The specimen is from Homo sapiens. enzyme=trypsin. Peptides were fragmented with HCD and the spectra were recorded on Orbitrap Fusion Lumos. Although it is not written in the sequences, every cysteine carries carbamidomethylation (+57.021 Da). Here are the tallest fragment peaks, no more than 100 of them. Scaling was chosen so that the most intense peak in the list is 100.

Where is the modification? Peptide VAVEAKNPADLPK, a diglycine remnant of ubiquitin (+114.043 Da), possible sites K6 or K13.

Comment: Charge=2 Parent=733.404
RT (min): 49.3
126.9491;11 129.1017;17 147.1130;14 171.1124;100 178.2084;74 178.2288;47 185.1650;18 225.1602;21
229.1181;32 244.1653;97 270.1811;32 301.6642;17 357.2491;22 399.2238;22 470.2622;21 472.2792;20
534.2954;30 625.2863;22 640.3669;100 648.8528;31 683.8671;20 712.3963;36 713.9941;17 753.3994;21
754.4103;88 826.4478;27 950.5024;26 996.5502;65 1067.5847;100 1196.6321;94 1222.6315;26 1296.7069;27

VAVEAK[GG]NPADLPK, modified at K6. The observation of y2 at 244.1653, y6 at 640.3669 and b7 at 826.4478 is consistent with K6 and inconsistent with K13.

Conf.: secure
Assignments:
129.10 y1-H2O
147.11 y1
171.11 b2
229.12 int(VE)
244.17 y2
270.18 b3
357.25 y3
399.22 b4
470.26 b5
472.28 y4
534.30 y9^2
640.37 y6
683.87 y12^2
712.40 b6
754.41 y7
826.45 b7
996.55 y8
1067.58 y9
1196.63 y10
1222.63 b11